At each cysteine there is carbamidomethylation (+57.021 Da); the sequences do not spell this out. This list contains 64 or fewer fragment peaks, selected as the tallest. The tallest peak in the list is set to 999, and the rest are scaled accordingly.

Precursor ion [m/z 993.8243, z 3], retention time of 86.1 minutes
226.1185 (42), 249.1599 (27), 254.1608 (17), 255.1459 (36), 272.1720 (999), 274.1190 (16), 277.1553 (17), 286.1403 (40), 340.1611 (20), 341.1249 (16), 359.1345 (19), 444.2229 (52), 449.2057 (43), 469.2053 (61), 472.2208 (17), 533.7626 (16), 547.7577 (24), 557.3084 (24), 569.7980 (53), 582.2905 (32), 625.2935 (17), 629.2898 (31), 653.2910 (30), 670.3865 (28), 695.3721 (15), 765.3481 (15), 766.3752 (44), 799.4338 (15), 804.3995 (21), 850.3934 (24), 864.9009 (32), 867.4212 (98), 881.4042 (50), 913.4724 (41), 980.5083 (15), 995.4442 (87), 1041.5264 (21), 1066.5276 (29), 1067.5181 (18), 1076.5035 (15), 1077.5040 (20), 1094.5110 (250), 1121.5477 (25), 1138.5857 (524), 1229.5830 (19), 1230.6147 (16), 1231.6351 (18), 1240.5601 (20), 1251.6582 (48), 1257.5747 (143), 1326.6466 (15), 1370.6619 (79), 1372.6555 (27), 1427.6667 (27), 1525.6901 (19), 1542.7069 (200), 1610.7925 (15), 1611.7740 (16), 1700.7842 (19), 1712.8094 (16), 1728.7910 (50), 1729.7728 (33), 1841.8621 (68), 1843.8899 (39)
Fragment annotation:
* 226.1185 = internal-PQ
* 249.1599 = internal-YL-CO
* 254.1608 = y_2-H2O+
* 255.1459 = y_2-NH3+
* 272.1720 = y_2+
* 277.1553 = internal-YL
* 286.1403 = internal-LGD
* 340.1611 = internal-PQN
* 359.1345 = internal-GDW
* 444.2229 = y_4+
* 449.2057 = internal-YLGD
* 469.2053 = internal-PQNE
* 472.2208 = internal-LGDW
* 547.7577 = b_10++
* 557.3084 = y_5+
* 569.7980 = y_10++
* 582.2905 = internal-PQNEL
* 625.2935 = a_6+
* 629.2898 = b_11++
* 653.2910 = b_6+
* 670.3865 = y_6+
* 695.3721 = internal-PQNELL
* 766.3752 = b_7+
* 799.4338 = y_7+
* 864.9009 = b_15++
* 881.4042 = b_8+
* 913.4724 = y_8+
* 995.4442 = b_9+
* 1041.5264 = y_9+
* 1076.5035 = b_10-H2O+
* 1077.5040 = b_10-H2O+ M+1
* 1094.5110 = b_10+
* 1121.5477 = y_10-NH3+
* 1138.5857 = y_10+
* 1229.5830 = a_11+
* 1240.5601 = b_11-NH3+
* 1251.6582 = y_11+
* 1257.5747 = b_11+
* 1370.6619 = b_12+
* 1427.6667 = b_13+
* 1525.6901 = b_14-NH3+
* 1542.7069 = b_14+
* 1700.7842 = a_15+
* 1728.7910 = b_15+
* 1841.8621 = b_16+
Ranking: {"DTLADHLDNVYLGDWLPQNELLGDPR": 0.99}
Theoretical neutral mass: 2978.4410 Da
Precursor error: +3.4 ppm
Share of listed intensity explained: 88%
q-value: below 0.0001
Measured neutral mass: 2978.451 Da
Order not fixed by the main ion series: D1-H6, G23-D24, P25-R26

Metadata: Protease for the digest: trypsin. Fragment ions were generated by HCD.